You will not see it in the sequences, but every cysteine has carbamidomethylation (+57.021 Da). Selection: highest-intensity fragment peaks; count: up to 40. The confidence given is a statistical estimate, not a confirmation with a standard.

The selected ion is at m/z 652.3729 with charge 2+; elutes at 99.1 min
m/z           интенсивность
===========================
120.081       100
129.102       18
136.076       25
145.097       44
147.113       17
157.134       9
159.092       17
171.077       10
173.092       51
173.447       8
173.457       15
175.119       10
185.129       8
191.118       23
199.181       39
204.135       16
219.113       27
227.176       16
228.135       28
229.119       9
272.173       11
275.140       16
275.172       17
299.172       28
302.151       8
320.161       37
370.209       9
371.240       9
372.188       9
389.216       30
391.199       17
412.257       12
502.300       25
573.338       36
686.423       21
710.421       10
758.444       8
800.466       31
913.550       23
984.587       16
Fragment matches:
- y1 +K, 147.113
- y2 +G, 204.135
- y3 +A, 275.172
- y4 +N, 389.216
- y5 +L, 502.300
- y6 +A, 573.338
- y7 +L, 686.423
- y8 +N, 800.466
- y9 +L, 913.550
- y10 +A, 984.587
- b2 +TA, 173.092
- b3 +F, 320.161
- b4 +A, 391.199
- y1-H2O, 129.102
- y4-NH3, 372.188
- b3-H2O, 302.151
- a2, 145.097
- int(AL-CO), 157.134
- int(AL), 185.129
- int(AF-CO), 191.118
- int(AF), 219.113
- int(LN), 228.135
- int(ALN), 299.172
- int(ALNA), 370.209
- int(ALNL), 412.257
- immonium F, 120.081
Best candidate: TAFALNLALNAGK
Conf.: 99%
Elemental formula: C59H98N16O17
Theoretical neutral mass: 1302.7296 Da
Error: +1.3 ppm
Share of listed intensity explained: 76%
Backbone bonds with an ion: 11 of 12
Protein match: Replicative DNA helicase (dnaB, D5RCV0)
Location: 216-228
Taxon: Fusobacterium nucleatum
Precursor neutral mass: 1302.731 Da

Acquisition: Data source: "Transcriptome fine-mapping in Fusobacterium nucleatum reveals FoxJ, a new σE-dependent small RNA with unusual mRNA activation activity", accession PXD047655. Taxon: Fusobacterium nucleatum subsp. nucleatum ATCC 23726. The study maps transcript 5' and 3' ends in Fusobacterium nucleatum and characterises FoxJ, a sigma E-dependent small RNA. Proteomics compared cells overexpressing FoxJ from a plasmid with empty-plasmid controls, by analysis of an excised SDS gel band and by label-free total proteome analysis. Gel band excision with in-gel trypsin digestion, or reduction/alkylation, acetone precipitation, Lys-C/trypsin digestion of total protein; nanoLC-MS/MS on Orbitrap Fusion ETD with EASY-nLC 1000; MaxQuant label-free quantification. The sample: strain: ATCC 23726; material: cells; genome: NZ_CP028109.1. Protease for the digest: trypsin. Instrument: Orbitrap Fusion; fragmentation: HCD.